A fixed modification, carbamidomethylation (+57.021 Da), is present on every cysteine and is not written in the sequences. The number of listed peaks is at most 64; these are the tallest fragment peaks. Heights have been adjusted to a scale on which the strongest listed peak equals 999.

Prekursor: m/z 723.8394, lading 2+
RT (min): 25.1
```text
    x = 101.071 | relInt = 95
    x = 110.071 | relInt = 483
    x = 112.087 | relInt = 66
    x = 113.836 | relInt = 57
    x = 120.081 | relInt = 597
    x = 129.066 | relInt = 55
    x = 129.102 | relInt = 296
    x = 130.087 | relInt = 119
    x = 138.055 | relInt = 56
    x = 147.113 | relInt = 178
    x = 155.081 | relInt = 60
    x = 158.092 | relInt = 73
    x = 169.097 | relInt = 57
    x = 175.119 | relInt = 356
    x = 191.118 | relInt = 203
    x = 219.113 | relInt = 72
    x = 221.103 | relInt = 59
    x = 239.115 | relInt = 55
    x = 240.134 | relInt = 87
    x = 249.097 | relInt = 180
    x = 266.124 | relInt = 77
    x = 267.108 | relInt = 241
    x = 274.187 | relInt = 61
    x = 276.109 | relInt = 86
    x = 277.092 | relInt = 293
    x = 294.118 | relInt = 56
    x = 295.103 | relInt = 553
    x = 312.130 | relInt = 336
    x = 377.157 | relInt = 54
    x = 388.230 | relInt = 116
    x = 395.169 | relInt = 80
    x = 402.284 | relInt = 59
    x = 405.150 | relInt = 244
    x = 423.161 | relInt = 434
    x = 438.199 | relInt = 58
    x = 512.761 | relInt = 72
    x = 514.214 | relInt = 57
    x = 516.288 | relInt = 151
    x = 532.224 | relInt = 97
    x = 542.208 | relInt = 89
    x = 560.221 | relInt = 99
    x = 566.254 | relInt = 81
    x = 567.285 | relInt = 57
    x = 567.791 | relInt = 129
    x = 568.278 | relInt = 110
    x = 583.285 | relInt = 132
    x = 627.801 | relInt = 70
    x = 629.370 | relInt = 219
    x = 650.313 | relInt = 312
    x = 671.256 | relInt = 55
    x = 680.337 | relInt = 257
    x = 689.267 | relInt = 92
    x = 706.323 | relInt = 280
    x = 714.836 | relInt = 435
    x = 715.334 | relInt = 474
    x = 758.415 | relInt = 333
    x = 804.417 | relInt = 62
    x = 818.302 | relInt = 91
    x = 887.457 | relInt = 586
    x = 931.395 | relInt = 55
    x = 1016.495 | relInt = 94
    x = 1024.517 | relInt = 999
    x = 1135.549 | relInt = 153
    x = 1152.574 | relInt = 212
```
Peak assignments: 101.071 Imm-Q | 110.071 Imm-H | 112.087 Imm-R-17 | 158.092 y1-17 | 175.119 y1 | 266.124 int(HQ) | 267.108 a2 | 274.187 y2 | 277.092 b2-18 | 295.103 b2 | 388.230 y3 | 395.169 a3 | 405.150 b3-18 | 423.161 b3 | 512.761 y8(2+) | 516.288 y4 | 532.224 a4 | 542.208 b4-18 | 560.221 b4 | 567.791 y9-18(2+) | 568.278 y9-17(2+) | 629.370 y5 | 671.256 b5-18 | 689.267 b5 | 714.836 precursor-18(2+) | 715.334 precursor-18(2+) M+1 | 758.415 y6 | 818.302 b6 | 887.457 y7 | 931.395 b7 | 1024.517 y8 | 1135.549 y9-17 | 1152.574 y9
Putative peptide: [Formyl]-EHQHEEIQNVR - high, 85% / another sequence or form - very low, 15%
Modifications: formylation on the N-terminus | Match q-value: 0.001 | Protein's organism: Homo sapiens | Neutral mass: 1445.664 Da | Order not fixed by the main ion series: E1-H2

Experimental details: Origin (species): Homo sapiens. Sample details: strain: VCaP; material: prostate cancer cell line. Digestion: trypsin. Mass spectrometer: Q Exactive Plus. Fragmentation method: HCD.